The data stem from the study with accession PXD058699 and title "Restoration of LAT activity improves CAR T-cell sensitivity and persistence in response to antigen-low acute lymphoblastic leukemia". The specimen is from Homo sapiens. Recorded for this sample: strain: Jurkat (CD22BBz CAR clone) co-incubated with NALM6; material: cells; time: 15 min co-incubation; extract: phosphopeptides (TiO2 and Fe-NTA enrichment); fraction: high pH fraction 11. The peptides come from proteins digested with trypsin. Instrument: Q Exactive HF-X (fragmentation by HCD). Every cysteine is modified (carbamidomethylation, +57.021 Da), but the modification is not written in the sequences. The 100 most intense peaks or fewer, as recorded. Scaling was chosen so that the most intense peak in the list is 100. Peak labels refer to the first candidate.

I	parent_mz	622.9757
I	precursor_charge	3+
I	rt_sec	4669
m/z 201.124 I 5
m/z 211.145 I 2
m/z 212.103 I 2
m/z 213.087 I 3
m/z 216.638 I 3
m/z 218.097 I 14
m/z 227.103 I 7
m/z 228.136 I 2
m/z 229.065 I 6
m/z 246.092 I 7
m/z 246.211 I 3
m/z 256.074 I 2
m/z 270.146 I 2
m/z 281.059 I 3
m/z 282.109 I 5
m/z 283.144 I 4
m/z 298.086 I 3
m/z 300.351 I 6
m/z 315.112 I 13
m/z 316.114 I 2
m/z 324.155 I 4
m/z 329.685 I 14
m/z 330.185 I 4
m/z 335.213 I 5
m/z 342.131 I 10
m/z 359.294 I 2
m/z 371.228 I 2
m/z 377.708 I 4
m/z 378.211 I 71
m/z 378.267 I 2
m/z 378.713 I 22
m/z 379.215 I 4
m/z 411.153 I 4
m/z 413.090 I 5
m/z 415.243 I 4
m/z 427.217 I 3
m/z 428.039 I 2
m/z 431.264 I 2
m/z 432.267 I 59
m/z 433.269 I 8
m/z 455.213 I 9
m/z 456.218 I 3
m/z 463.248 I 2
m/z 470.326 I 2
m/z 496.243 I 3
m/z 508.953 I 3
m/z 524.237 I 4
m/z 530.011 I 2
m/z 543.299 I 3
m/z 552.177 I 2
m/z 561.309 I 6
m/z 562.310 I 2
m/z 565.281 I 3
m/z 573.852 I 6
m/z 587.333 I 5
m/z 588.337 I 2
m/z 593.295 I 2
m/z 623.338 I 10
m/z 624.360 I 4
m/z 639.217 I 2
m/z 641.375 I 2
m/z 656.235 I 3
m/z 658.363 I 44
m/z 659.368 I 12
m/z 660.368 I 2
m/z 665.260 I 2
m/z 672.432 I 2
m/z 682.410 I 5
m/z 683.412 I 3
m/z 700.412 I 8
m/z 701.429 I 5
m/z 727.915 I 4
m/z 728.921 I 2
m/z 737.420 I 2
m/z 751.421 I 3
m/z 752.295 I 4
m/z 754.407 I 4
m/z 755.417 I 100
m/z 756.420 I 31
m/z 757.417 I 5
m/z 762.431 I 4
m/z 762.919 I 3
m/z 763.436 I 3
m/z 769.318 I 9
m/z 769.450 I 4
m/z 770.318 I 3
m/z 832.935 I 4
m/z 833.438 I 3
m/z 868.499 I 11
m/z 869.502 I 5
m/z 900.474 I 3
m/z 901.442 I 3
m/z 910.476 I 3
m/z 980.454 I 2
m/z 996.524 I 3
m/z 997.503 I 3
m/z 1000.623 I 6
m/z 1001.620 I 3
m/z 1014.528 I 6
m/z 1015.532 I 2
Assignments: y(3) +PGR(+6) = 335.213 | y(4) +P = 432.267 | y(4)^2+ = 216.638 | y(5) +E = 561.309 | y(6) +P = 658.363 | y(6)^2+ = 329.685 | y(7) +P = 755.417 | y(7)^2+ = 378.211 | y(8) +I = 868.499 | y(9) +K(+4) = 1000.623 | y(13)^2+ = 727.915 | b(2) +NM = 246.092 | b(3) +S(ph) = 413.090 | y(4)-NH3 = 415.243 | y(5)-H2O = 543.299 | y(14)-H3PO4^2+ = 762.431 | b(2)-NH3 = 229.065 | b(3)-H3PO4 = 315.112 | b(6)-H3PO4 = 656.235 | b(7)-H3PO4 = 769.318 | b(8)-H3PO4 = 901.442 | b(9)-H3PO4 = 1014.528 | a(2) = 218.097 | IP internal = 211.145 | PD internal = 213.087 | PE internal = 227.103 | IK(+4) internal = 246.211 | PPE internal = 324.155 | PDE internal = 342.131 | IK(+4)I internal = 359.294 | PDEI internal = 455.213 | PDEIK(+4) internal = 587.333 | b(3)-H3PO4 iso1 = 316.114 | y(6)^2+ iso1 = 330.185 | y(7)^2+ iso1 = 378.713 | y(7)^2+ iso2 = 379.215 | y(4) iso1 = 433.269 | PDEI internal iso1 = 456.218 | y(5) iso1 = 562.310 | PDEIK(+4) internal iso1 = 588.337 | y(6) iso1 = 659.368 | y(6) iso2 = 660.368 | y(7) iso1 = 756.420 | y(7) iso2 = 757.417 | b(7)-H3PO4 iso1 = 770.318 | y(8) iso1 = 869.502 | y(9) iso1 = 1001.620 | b(9)-H3PO4 iso1 = 1015.532
Call: NMS(ph)PDEIK(+4)IPPEPPGR(+6)
Assignment confidence: 99%
Mods: phosphorylation on S3, a SILAC label on K8 and a heavy SILAC label on R16; Monoisotopic mass: 1865.8992 Da; Error: +3.3 ppm; Matched intensity: 76%; Cleavages seen: 9 of 15; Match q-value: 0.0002; Taxon: Homo sapiens